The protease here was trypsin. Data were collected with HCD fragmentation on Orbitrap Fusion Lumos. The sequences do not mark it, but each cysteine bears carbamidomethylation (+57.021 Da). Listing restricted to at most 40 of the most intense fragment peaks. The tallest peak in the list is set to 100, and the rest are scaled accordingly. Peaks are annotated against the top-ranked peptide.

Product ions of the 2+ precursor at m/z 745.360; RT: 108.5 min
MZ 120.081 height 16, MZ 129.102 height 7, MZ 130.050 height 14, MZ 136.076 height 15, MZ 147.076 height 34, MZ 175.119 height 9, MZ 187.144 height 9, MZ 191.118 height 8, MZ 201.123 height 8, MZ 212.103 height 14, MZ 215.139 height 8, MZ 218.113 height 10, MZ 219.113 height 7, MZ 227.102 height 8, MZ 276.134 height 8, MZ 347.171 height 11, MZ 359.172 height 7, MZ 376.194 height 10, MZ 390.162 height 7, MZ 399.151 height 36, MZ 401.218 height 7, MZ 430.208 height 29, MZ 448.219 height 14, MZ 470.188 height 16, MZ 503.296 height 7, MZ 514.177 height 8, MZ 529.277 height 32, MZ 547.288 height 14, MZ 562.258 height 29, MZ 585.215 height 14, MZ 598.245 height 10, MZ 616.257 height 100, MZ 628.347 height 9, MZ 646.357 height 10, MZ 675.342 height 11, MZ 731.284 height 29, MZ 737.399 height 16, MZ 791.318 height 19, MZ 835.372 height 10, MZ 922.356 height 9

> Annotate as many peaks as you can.
imm F = 120.081; y1-17 = 130.050; y1 = 147.076; a2 = 191.118; TV internal = 201.123; y2 = 218.113; b2 = 219.113; PE internal = 227.102; FQ internal = 276.134; b3 = 347.171; y4 = 390.162; DPEG internal = 399.151; b4-18 = 430.208; b4 = 448.219; PEGDA internal = 470.188; b5-18 = 529.277; b5 = 547.288; y6-18 = 598.245; y6 = 616.257; b6-18 = 628.347; b6 = 646.357; y7 = 731.284

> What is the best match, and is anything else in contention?
AFQTVVLDPEGDAQ
Certainty: very strong

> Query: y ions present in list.
y1, y2, y4, y6 and y7.